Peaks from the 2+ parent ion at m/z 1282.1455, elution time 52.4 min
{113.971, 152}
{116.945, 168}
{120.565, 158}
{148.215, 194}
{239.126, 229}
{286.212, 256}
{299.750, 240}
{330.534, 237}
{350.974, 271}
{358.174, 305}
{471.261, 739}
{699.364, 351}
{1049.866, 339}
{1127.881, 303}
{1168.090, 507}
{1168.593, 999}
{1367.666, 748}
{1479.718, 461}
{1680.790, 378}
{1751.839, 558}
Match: DIPPYIIAGGSPVAYEGVNTTIC[Carbamidomethyl]R (60%) or anything else (40%)
Ion assignments: 1479.718 (y_13), 1680.790 (y_16 +GGS), 1751.839 (y_17 +A), 1168.090 (y_22++), 699.364 (b_6), 358.174 (PPY internal), 471.261 (IPPY internal), 1168.593 (y_22++ isotope)

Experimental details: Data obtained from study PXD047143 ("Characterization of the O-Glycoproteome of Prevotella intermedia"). Sample: Prevotella intermedia ATCC 25611 = DSM 20706. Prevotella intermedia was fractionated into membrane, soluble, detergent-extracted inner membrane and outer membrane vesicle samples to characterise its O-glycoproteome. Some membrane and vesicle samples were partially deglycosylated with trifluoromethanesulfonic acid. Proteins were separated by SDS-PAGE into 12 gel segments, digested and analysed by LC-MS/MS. The sample: strain: ATCC 25611. Protein digestion was performed with trypsin. Data were collected on Orbitrap Fusion Lumos.